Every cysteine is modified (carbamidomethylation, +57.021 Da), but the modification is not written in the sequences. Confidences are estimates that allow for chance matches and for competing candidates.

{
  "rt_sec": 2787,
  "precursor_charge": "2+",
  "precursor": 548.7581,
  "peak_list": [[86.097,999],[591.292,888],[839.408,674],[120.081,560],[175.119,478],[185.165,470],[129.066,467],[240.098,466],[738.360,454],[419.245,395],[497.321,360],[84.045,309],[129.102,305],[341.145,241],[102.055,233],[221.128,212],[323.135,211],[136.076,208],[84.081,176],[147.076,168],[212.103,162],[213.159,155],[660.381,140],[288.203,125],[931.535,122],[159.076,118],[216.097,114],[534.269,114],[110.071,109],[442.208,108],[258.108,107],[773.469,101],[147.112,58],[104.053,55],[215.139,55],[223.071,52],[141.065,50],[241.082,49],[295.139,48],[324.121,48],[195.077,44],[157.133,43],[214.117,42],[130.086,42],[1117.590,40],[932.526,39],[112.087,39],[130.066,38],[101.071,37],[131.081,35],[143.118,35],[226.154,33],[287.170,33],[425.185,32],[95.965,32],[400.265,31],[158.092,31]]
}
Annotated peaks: 84.045 [immonium E-H2O] | 86.097 [immonium L/I] | 101.071 [immonium Q] | 102.055 [a(1)] | 104.053 [immonium M] | 112.087 [immonium R-NH3] | 120.081 [immonium F] | 158.092 [y(1)-NH3] | 175.119 [y(1)] | 240.098 [b(2)-H2O] | 241.082 [b(2)-NH3] | 258.108 [b(2)] | 288.203 [y(2)] | 341.145 [b(3)-H2O] | 419.245 [y(3)] | 534.269 [y(4)] | 591.292 [y(5)] | 738.360 [y(6)] | 839.408 [y(7)]
ID: EQTFGDMIR - 99%
Modifications: none
Formula: C46H73N13O16S
Calculated monoisotopic mass: 1095.5019 Da
Precursor error: -0.2 ppm
Matched intensity: 58%
Bond coverage: 7 of 8
Protein: Uridine phosphorylase (deoD, A0A4Y4B700)
Location: 231-239
Residues whose order the peaks leave open: E1-Q2
Apparently also in the isolation window: VLTGGVDASALYPPKR [z=3] - 213.159 [b(2)] | 400.265 [y(3)] | 497.321 [y(4)] | 660.381 [y(5)] | 773.469 [y(6)] | 931.535 [y(8)]

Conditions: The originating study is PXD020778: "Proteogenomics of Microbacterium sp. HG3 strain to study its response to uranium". The origin of the sample is Microbacterium sp. Experimental condition: strain: HG3. Enzyme: trypsin. The mass spectrometer used for acquisition was Q Exactive HF.